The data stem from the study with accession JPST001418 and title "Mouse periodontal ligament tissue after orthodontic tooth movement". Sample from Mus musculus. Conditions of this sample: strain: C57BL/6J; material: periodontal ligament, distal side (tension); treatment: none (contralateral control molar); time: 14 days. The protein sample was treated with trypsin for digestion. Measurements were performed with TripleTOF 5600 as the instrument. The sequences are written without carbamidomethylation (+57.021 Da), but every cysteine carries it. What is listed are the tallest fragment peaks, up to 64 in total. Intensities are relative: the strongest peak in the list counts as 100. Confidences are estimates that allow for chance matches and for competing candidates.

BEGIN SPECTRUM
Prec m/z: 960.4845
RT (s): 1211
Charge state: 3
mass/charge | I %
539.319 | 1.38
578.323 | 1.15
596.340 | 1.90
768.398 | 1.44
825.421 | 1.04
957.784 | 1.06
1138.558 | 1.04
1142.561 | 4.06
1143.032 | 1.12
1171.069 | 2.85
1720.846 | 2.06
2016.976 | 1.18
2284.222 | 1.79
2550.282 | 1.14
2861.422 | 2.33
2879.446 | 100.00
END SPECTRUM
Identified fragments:
ion	m/z
y(8)	768.398
y(9) +G	825.421
y(19)	1720.846
y(23)	2016.976
y(26)++ +PP(+15.99)G	1142.561
y(27)++ +G	1171.069
b(6)	539.319
b(7) +G	596.340
b(7)-H2O	578.323
parent	2879.446
Suggested sequence: GLTGPIGPP(+15.99)GPAGAPGDKGEAGPSGPP(+15.99)GPTGAR
Match probability: 30%
Not ruled out: nothing close
Measured neutral mass: 2878.432 Da